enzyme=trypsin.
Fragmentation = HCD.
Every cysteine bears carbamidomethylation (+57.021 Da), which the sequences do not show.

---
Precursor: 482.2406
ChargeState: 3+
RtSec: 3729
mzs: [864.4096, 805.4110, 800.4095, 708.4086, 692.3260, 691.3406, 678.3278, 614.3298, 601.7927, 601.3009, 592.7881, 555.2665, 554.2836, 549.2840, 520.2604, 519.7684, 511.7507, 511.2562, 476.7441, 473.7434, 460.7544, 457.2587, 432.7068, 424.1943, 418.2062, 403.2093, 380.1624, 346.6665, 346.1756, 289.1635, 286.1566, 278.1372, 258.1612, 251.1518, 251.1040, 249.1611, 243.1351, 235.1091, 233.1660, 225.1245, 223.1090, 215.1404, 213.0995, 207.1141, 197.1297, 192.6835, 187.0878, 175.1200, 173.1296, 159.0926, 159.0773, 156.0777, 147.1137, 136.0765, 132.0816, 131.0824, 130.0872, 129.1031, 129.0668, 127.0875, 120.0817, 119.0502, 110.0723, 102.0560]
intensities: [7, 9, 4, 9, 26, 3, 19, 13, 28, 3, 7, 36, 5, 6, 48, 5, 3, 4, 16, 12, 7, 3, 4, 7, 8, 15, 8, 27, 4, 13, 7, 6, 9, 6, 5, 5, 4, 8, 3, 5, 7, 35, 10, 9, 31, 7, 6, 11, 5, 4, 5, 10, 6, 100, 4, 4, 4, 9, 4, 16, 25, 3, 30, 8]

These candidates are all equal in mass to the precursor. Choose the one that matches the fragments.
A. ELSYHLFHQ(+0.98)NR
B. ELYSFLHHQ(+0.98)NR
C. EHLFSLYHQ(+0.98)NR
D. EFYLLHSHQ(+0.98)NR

Selected: B, ELYSFLHHQ(+0.98)NR.

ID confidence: 0.95
Explained peaks:
a1 102.0560
immonium H 110.0723
immonium F 120.0817
immonium Y 136.0765
y1 175.1200
int SF-CO 207.1141
a2 215.1404
int YS-CO 223.1090
b2-H2O 225.1245
int SF 235.1091
b2 243.1351
int YS 251.1040
int LH 251.1518
y4^2+ 278.1372
y2 289.1635
y5^2+ 346.6665
y6^2+ 403.2093
y3 418.2062
y7^2+ 476.7441
y8-H2O^2+ 511.2562
y8-NH3^2+ 511.7507
y8^2+ 520.2604
y4 555.2665
y9-H2O^2+ 592.7881
y9^2+ 601.7927
y5 692.3260
y6 805.4110